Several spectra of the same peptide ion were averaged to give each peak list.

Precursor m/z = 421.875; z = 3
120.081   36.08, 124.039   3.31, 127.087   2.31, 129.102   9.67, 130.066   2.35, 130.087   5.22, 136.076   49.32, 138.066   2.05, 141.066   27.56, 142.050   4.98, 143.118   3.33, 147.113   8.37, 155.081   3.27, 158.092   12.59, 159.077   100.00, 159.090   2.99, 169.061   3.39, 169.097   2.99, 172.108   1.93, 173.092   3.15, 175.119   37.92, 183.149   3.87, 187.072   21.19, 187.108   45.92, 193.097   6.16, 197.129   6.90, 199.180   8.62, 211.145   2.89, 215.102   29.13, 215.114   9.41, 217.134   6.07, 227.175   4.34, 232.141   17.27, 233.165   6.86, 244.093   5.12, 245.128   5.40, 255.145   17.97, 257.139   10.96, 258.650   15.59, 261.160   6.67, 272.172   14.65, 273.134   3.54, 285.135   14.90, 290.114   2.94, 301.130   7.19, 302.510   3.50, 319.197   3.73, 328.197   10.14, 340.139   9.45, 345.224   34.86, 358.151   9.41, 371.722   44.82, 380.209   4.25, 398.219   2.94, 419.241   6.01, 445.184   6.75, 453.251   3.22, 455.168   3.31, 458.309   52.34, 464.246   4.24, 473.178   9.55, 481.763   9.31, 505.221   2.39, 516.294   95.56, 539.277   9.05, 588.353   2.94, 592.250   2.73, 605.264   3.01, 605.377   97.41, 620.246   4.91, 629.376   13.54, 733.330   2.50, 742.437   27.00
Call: DADGYHFILGR
Probability correct: 99%
Theoretical neutral mass: 1262.6044 Da | Order taken from the database: D1-A2
Matched peaks:
m/z 120.081: imm F
m/z 136.076: imm Y
m/z 158.092: y1-NH3+
m/z 159.077: a2+
m/z 169.061: b2-H2O+
m/z 175.119: y1+
m/z 187.072: b2+
m/z 199.180: int. IL-CO
m/z 215.114: y2-NH3+
m/z 227.175: int. IL
m/z 232.141: y2+
m/z 233.165: int. FI-CO
m/z 244.093: int. ADG
m/z 257.139: int. HF-CO
m/z 261.160: int. FI
m/z 273.134: int. YH-CO
m/z 285.135: int. HF
m/z 301.130: int. YH
m/z 328.197: y3-NH3+
m/z 345.224: y3+
m/z 358.151: int. GYH
m/z 371.722: y6++
m/z 398.219: int. HFI
m/z 453.251: y7++
m/z 458.309: y4+
m/z 473.178: int. DGYH
m/z 481.763: y8++
m/z 505.221: int. GYHF
m/z 539.277: y9++
m/z 588.353: y5-NH3+
m/z 605.377: y5+
m/z 742.437: y6+

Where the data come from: The sample material stems from Escherichia coli. Note that fragmentation was by HCD.